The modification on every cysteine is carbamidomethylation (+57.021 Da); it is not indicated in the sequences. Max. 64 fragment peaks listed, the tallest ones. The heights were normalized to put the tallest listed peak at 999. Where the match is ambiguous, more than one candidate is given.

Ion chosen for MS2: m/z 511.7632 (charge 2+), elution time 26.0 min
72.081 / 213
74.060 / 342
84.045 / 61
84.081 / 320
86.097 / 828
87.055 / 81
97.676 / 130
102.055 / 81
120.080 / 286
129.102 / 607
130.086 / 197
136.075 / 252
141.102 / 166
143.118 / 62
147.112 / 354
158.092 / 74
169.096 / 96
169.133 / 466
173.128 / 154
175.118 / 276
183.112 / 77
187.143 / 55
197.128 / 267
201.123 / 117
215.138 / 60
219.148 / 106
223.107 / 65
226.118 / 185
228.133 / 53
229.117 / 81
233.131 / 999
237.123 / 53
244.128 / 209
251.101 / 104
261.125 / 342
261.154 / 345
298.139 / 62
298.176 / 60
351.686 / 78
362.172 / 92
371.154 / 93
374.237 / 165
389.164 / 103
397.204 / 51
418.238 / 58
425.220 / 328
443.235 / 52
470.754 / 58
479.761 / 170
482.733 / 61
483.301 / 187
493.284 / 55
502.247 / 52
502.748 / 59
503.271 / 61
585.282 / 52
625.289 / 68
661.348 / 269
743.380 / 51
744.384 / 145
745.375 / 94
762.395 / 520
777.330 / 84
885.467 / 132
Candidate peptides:
1. M(ox)LTGTEINK	99%
Elemental formula: C42H75N11O16S; Theoretical neutral mass: 1021.5114 Da; Error: +0.4 ppm; Share of listed intensity explained: 60%; Cleavages seen: 5 of 8; Observed mass: 1021.512 Da
Fragment matches: {"74.060": "imm(T)", "84.045": "imm(E-H2O)", "84.081": "imm(K-NH3)", "86.097": "imm(L/I)", "87.055": "imm(N)", "102.055": "imm(E)", "129.102": "y1-H2O", "130.086": "y1-NH3", "147.112": "y1", "187.143": "int LT-CO", "197.128": "b2-CH4SO", "215.138": "int LT", "228.133": "int IN", "233.131": "a2", "244.128": "y2-NH3", "261.125": "b2", "261.154": "y2", "298.176": "b3-CH4SO", "362.172": "b3", "374.237": "y3", "389.164": "int TGTE", "479.761": "prec-CH4SO 2+", "585.282": "b6-CH4SO", "661.348": "y6", "744.384": "y7-H2O", "745.375": "y7-NH3", "762.395": "y7"}

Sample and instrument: The proteins were cleaved with trypsin. MS/MS on Q Exactive Plus, fragmentation by HCD.